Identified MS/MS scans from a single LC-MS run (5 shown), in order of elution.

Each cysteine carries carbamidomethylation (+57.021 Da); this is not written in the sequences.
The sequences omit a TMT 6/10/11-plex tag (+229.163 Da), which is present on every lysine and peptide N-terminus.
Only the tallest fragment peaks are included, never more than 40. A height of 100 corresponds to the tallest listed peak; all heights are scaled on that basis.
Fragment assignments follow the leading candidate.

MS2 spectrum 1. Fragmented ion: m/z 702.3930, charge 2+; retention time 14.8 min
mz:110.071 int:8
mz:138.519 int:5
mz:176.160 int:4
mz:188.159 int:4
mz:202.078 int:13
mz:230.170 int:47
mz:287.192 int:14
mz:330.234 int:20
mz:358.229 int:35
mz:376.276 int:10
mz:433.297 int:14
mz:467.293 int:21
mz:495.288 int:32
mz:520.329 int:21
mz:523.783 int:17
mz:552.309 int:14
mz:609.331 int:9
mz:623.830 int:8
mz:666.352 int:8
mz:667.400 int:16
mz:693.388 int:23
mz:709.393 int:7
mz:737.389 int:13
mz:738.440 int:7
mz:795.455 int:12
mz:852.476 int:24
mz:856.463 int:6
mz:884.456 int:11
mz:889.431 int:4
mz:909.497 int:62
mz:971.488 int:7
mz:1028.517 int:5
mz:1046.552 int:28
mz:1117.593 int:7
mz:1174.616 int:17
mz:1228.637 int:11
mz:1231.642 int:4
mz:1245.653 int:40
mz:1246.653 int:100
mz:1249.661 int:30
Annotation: 376.28 y1 | 433.30 y2 | 520.33 y3 | 667.40 y4 | 738.44 y5 | 795.46 y6 | 852.48 y7 | 909.50 y8 | 1046.55 y9 | 523.78 y9^2+ | 1117.59 y10 | 287.19 b1 | 358.23 b2 | 495.29 b3 | 552.31 b4 | 609.33 b5 | 666.35 b6 | 737.39 b7 | 884.46 b8 | 971.49 b9 | 1028.52 b10 | 330.23 a2 | 467.29 a3 | 709.39 a7 | 856.46 a8 | 693.39 precursor-18^2+ | 110.07 imm(H) | 230.17 cleaved tag
ID: GAHGGGAFSGK
How sure: near certain, 99%
Bond coverage: 10 of 10
Order not shown by the fragments: none

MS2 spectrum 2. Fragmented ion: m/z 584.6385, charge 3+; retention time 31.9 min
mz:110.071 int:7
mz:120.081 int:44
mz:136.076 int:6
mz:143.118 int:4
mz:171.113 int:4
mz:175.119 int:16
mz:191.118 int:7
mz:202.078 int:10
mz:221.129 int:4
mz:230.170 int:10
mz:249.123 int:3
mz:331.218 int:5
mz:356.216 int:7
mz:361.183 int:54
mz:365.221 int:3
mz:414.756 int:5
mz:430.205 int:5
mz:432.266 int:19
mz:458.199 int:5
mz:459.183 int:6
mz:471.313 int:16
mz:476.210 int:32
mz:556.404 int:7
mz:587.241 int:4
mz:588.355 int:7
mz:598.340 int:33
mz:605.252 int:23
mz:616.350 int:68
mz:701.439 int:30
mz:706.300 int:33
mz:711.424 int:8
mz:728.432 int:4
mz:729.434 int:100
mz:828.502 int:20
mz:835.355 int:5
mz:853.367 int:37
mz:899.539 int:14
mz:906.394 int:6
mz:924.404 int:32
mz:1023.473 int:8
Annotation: 175.12 y1 | 361.18 y3 | 476.21 y4 | 605.25 y5 | 706.30 y6 | 853.37 y7 | 924.40 y8 | 1023.47 y9 | 331.22 b1 | 432.27 b2 | 616.35 b4 | 729.43 b5 | 828.50 b6 | 899.54 b7 | 458.20 y4-18 | 459.18 y4-17 | 587.24 y5-18 | 835.36 y7-18 | 906.39 y8-18 | 598.34 b4-18 | 711.42 b5-18 | 588.36 a4 | 701.44 a5 | 143.12 internal VA-28 | 171.11 internal VA | 221.13 internal FT-28 | 249.12 internal FT | 120.08 imm(F) | 230.17 cleaved tag
ID: TTPSIVAFTEDGER
How sure: near certain, 99%
Bond coverage: 11 of 13
Order not shown by the fragments: P3-S4, G12-E13

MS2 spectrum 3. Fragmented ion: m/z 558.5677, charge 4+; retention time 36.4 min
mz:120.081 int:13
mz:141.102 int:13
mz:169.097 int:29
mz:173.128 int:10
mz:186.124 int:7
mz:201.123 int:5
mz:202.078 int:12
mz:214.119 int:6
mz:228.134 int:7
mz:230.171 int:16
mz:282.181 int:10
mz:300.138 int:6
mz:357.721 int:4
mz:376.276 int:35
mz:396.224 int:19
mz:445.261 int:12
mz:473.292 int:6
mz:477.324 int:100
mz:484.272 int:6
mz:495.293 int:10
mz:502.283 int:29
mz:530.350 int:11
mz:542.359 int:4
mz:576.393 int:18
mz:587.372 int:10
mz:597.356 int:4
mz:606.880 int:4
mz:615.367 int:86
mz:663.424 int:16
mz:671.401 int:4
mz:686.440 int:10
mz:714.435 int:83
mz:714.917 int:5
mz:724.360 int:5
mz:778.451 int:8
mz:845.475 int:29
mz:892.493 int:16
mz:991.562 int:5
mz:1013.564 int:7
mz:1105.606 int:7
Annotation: 376.28 y1 | 477.32 y2 | 576.39 y3 | 663.42 y4 | 778.45 y5 | 892.49 y6 | 991.56 y7 | 1105.61 y8 | 502.28 b3 | 615.37 b4 | 714.44 b5 | 845.48 b6 | 1013.56 b8 | 484.27 b3-18 | 597.36 b4-18 | 587.37 a4 | 686.44 a5 | 141.10 internal PA-28 | 169.10 internal PA | 173.13 internal VT-28 | 186.12 internal NV-28 | 201.12 internal VT | 214.12 internal NV | 228.13 internal IN | 282.18 internal PAI | 300.14 internal MPA | 396.22 internal PAIN | 495.29 internal PAINV | 230.17 cleaved tag
ID: NGTLVMPAINVNDSVTK
How sure: near certain, 99%
Bond coverage: 13 of 16
Order not shown by the fragments: N1-T3, P7-A8

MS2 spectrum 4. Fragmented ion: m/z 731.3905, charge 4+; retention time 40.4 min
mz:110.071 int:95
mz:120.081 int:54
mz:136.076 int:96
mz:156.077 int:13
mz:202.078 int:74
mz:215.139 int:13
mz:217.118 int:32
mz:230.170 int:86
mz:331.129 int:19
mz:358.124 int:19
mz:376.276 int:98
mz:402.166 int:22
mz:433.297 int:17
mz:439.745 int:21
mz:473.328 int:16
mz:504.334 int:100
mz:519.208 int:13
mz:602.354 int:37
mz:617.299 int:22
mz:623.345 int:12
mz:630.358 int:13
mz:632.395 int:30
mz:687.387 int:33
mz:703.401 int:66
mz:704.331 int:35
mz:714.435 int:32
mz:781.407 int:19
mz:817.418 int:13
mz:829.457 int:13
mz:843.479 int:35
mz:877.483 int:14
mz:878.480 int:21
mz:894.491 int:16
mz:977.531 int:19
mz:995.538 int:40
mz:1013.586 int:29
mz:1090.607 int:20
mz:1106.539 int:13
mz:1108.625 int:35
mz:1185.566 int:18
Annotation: 617.30 y6 | 704.33 y7 | 817.42 y8 | 1106.54 y11 | 687.39 b4 | 843.48 b6 | 1013.59 b8 | 136.08 imm(Y) | 230.17 cleaved tag
ID: TLQDVGLGYITLGQQSTTLSGGEAQR
How sure: very likely, 90%
Bond coverage: 7 of 25
Order not shown by the fragments: T1-D4, V5-G6, L7-G8, Y9-Q15, S16-T18, G21-R26

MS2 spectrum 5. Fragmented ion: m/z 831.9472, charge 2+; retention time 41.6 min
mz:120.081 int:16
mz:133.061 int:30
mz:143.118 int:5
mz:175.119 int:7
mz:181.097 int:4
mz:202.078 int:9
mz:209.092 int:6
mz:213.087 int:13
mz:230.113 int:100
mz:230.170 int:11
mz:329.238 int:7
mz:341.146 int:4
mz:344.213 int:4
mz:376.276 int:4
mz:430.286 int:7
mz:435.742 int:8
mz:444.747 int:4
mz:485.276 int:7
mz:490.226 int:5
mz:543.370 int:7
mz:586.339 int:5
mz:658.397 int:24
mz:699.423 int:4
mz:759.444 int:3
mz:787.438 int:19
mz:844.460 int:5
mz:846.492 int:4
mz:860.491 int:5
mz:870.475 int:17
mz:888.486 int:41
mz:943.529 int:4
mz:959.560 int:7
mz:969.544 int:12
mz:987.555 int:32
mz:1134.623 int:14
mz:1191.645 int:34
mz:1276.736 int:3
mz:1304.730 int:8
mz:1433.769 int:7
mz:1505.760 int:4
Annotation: 175.12 y1 | 490.23 y4 | 344.21 b1 | 586.34 b3 | 699.42 b4 | 846.49 b5 | 120.08 imm(F) | 230.17 cleaved tag
ID: NLEIFVLDEADR
How sure: very likely, 90%
Bond coverage: 6 of 11
Order not shown by the fragments: L2-E3, V6-D8, E9-D11

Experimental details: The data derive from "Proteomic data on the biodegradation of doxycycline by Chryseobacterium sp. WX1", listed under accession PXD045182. Organism of origin: Chryseobacterium sp. P567. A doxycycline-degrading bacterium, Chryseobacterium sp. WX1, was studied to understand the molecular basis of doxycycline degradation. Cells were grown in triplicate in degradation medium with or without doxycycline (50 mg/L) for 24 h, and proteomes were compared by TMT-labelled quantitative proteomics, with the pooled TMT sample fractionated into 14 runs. Sample conditions: strain: WX1; material: cells; time: 24 h; medium: doxycycline degradation medium. Proteins were digested with trypsin. Fragment spectra were generated by HCD and measured on Orbitrap Exploris 480.